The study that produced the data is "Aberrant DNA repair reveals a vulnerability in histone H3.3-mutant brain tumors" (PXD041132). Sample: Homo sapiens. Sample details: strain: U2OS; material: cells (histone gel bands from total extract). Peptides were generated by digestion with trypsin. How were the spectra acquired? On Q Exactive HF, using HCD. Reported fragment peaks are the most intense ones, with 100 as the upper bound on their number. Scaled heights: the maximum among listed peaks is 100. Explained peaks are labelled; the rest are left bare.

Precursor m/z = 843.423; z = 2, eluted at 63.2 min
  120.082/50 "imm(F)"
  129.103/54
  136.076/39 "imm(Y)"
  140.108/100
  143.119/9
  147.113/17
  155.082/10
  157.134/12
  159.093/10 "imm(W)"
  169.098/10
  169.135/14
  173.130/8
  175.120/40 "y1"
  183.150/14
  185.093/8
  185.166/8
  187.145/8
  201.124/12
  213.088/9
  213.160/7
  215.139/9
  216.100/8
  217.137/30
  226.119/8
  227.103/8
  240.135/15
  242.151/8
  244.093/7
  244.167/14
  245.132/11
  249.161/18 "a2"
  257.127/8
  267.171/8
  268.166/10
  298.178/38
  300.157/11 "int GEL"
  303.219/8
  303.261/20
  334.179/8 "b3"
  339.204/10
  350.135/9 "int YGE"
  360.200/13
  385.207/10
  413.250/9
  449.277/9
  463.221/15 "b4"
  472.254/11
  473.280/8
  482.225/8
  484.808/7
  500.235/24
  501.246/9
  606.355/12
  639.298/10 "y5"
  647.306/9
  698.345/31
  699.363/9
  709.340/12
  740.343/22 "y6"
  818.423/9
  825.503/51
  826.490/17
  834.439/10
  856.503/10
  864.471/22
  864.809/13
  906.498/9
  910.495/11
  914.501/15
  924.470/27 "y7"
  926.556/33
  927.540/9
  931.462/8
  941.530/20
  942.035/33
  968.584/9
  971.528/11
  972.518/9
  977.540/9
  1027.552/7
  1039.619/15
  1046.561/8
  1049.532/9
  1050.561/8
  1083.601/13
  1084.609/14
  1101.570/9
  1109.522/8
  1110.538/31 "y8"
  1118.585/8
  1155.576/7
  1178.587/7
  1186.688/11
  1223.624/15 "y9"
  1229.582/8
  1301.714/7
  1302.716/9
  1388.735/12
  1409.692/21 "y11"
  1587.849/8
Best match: IYGELWK(+56.03)TGMFER, very likely
Theoretical neutral mass: 1684.8283 Da
Backbone bonds with an ion: 8 of 12
From protein: Protein MEMO1 (MEMO1, Q9Y316)
Protein positions: 109-121
Taxon: Homo sapiens
Precursor neutral mass: 1684.831 Da
Order not fixed by the main ion series: I1-Y2, G9-E12